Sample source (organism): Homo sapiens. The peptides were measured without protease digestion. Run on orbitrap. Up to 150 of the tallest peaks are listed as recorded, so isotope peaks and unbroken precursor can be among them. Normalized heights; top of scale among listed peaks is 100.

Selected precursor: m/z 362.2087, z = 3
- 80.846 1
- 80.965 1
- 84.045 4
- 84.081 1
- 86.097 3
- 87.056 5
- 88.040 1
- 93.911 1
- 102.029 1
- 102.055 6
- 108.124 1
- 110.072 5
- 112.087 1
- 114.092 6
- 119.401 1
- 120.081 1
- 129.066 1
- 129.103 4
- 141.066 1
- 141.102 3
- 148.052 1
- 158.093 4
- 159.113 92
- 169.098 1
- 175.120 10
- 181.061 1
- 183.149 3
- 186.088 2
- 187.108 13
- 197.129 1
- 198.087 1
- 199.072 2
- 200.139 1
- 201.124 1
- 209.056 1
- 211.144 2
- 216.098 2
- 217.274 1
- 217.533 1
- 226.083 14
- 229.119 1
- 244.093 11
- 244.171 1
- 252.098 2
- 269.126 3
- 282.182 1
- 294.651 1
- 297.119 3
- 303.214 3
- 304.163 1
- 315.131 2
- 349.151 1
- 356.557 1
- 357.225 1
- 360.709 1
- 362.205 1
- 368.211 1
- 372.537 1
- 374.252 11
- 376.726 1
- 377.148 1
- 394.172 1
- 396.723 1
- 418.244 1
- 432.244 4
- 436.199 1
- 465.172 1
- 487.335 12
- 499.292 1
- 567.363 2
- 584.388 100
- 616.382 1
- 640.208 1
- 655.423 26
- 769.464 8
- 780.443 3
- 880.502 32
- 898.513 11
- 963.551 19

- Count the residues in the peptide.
  The peptide is 10 residues long.

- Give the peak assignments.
  175.120 -> y1; 303.214 -> y2; 374.252 -> y3; 487.335 -> y4; 244.171 -> y4²⁺; 584.388 -> y5; 655.423 -> y6; 769.464 -> y7; 898.513 -> y8; 499.292 -> y9²⁺; 187.108 -> b2; 158.093 -> y1-NH3; 357.225 -> y3-NH3; 567.363 -> y5-NH3; 376.726 -> y7-NH3²⁺; 880.502 -> y8-H2O; 169.098 -> b2-H2O; 159.113 -> a2; 183.149 -> internal-PL-CO; 186.088 -> internal-NA; 200.139 -> internal-AK; 201.124 -> internal-VE-CO; 211.144 -> internal-PL; 216.098 -> internal-EN-CO; 226.083 -> internal-EN-H2O; 229.119 -> internal-VE; 244.093 -> internal-EN; 282.182 -> internal-APL; 297.119 -> internal-ENA-H2O; 315.131 -> internal-ENA; 84.045 -> immonium E-H2O; 84.081 -> immonium K-NH3; 86.097 -> immonium L/I; 87.056 -> immonium N; 102.055 -> immonium E; 112.087 -> immonium R-NH3

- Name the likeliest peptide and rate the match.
  SVENAPLAKR (almost certain)

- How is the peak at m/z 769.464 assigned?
  m/z 769.464: y7, the last 7 residues (NAPLAKR), charge 1+.